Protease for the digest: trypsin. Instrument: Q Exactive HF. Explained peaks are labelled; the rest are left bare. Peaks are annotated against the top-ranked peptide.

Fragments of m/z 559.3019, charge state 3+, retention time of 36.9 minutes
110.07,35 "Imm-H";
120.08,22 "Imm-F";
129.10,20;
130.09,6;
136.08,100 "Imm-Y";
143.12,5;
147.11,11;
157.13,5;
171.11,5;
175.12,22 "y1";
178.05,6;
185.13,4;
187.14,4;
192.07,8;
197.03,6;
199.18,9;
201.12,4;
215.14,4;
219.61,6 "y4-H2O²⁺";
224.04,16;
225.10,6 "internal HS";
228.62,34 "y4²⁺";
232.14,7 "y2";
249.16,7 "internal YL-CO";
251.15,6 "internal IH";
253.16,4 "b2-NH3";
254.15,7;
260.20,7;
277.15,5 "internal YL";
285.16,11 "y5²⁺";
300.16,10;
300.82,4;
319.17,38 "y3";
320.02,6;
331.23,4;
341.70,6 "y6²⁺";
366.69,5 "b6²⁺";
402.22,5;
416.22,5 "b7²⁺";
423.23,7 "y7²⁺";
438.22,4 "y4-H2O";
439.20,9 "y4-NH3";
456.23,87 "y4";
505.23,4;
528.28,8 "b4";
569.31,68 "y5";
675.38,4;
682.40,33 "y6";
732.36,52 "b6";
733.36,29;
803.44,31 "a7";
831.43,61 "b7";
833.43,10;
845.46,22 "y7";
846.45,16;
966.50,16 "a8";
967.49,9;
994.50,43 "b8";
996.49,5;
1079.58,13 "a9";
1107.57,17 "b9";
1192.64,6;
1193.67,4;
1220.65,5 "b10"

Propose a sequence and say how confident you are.
LREEFGVYLIHSGR 99%

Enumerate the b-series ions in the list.
b4, b6, b7, b8, b9 and b10.

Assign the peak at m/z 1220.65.
The ion observed at m/z 1220.65 is b10. It represents the first 10 residues (LREEFGVYLI), charge 1+.